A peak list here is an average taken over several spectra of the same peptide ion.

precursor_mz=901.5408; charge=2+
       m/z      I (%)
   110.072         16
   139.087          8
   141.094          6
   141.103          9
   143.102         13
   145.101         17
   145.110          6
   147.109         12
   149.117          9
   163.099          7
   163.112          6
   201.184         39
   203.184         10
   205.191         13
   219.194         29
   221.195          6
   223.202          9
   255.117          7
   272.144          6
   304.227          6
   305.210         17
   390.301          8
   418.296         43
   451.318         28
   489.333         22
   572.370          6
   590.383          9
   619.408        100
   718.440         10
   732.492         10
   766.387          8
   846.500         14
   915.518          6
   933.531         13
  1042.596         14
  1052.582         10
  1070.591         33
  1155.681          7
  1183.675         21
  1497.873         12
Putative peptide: [iTRAQ8plex]-LATQQSHIPAK[iTRAQ8plex], very high, 99%
PTMs: an iTRAQ 8-plex tag on the N-terminus and an iTRAQ 8-plex tag on K11
Monoisotopic mass: 1801.0671 Da
Cleavages seen: 9 of 10
Organism: Escherichia coli
Order not shown by the fragments: P9-A10
What each peak is:
110.072: immonium H
305.210: tag ion
390.301: a1
418.296: b1
451.318: y1
489.333: b2
572.370: b3-H2O
590.383: b3
619.408: y3
718.440: b4
732.492: y4
846.500: b5
915.518: b6-H2O
933.531: b6
1042.596: a7
1052.582: b7-H2O
1070.591: b7
1155.681: a8
1183.675: b8

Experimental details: The biological source of the sample is Escherichia coli. Ion dissociation was performed by HCD.